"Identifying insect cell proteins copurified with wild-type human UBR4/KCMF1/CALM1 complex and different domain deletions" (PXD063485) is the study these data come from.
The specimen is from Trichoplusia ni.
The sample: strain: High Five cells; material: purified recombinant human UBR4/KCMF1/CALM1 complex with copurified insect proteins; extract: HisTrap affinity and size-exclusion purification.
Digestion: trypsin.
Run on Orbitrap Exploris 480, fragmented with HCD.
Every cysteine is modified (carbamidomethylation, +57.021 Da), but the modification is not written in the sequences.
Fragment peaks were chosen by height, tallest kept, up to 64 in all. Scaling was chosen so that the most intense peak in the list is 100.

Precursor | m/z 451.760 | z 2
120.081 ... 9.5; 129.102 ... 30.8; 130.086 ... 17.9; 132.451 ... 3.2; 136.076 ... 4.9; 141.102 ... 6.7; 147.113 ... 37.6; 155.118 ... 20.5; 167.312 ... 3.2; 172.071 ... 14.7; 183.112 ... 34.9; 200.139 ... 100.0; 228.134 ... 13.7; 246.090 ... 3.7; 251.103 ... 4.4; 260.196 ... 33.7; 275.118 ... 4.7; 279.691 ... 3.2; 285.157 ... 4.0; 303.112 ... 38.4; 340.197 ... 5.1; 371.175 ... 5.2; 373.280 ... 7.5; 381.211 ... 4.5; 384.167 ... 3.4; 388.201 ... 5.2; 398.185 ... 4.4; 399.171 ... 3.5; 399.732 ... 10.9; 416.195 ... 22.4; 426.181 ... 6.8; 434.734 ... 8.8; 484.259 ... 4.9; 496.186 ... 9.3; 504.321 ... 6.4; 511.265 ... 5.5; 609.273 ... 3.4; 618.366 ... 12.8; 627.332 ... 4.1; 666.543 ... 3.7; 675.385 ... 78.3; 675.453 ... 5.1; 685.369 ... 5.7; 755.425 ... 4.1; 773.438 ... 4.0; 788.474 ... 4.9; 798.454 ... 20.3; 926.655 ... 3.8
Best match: NLGNMILK (confident, 99%)
Modifications: none; Calculated monoisotopic mass: 901.5055 Da; Bond coverage: 7 of 7; Observed mass: 901.505 Da
Identified fragments: [(147.113, "y1"), (260.196, "y2"), (373.280, "y3"), (504.321, "y4"), (618.366, "y5"), (675.385, "y6"), (788.474, "y7"), (228.134, "b2"), (285.157, "b3"), (129.102, "y1-H2O"), (130.086, "y1-NH3"), (200.139, "a2"), (172.071, "int(GN)"), (246.090, "int(NM)"), (303.112, "int(GNM)"), (416.195, "int(LGNM)")]